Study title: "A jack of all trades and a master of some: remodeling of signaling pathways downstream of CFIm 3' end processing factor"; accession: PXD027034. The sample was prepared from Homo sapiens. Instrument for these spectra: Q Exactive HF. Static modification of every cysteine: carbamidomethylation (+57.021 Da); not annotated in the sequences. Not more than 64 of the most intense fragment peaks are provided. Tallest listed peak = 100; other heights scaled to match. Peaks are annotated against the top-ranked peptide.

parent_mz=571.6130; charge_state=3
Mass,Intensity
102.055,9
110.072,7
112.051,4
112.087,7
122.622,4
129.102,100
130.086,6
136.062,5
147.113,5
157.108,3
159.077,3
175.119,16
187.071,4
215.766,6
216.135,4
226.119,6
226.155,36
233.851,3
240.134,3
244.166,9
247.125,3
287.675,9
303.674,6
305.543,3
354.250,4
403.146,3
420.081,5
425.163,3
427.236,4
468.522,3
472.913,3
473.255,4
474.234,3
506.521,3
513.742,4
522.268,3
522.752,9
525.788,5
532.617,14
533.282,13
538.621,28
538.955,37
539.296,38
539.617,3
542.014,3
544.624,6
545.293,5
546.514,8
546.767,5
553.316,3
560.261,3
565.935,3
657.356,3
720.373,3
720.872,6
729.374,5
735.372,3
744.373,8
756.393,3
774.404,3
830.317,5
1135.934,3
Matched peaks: no assignments
First choice: unknown